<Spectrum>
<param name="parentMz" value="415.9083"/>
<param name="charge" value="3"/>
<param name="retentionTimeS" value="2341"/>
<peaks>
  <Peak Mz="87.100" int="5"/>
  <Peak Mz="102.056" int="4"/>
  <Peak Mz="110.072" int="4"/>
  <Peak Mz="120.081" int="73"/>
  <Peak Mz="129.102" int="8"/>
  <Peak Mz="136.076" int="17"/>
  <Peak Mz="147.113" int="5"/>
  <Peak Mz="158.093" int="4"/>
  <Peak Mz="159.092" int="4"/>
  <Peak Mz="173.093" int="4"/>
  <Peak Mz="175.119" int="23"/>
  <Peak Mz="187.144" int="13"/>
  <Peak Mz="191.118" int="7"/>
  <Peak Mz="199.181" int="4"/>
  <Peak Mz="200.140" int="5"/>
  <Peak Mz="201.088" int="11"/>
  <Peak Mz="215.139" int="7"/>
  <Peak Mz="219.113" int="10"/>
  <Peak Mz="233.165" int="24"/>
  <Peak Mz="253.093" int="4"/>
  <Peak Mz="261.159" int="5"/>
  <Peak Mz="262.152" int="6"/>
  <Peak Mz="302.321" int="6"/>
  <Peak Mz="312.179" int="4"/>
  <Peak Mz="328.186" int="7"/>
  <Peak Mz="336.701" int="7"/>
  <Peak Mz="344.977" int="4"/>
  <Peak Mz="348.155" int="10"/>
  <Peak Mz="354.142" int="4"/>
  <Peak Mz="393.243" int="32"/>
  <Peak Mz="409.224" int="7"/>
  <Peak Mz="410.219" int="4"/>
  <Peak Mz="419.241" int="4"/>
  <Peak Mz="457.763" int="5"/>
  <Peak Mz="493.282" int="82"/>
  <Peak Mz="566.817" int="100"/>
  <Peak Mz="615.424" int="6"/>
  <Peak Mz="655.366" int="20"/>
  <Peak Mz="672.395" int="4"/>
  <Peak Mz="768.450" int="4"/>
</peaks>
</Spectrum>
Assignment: IFAEIPRPFR (prob. 0.99)
Calculated monoisotopic mass: 1244.7030 Da | Mass error: +0.1 ppm | Bonds covered: 7 of 9 | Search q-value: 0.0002 | Order taken from the database: P6-R7, P8-F9
Matched peaks: Imm-E at 102.06 | Imm-F at 120.08 | y1-NH3 at 158.09 | int. AE-CO at 173.09 | y1 at 175.12 | int. FA-CO at 191.12 | int. AE at 201.09 | int. FA at 219.11 | a2 at 233.17 | b2 at 261.16 | y5-NH3++ at 328.19 | y5++ at 336.70 | int. FAE at 348.16 | y6++ at 393.24 | y3 at 419.24 | y7++ at 457.76 | y8++ at 493.28 | y9++ at 566.82 | y5-NH3 at 655.37 | y5 at 672.40 | y6-NH3 at 768.45

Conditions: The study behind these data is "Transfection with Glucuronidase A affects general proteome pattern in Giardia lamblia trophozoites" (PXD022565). The sample is from Giardia duodenalis assemblage B. Conditions of this sample: strain: WBC6; material: trophozoites; genotype: wild type (untransfected); medium: modified TYI-S-33. Protease for the digest: trypsin. Run on Q Exactive HF, fragmented with HCD.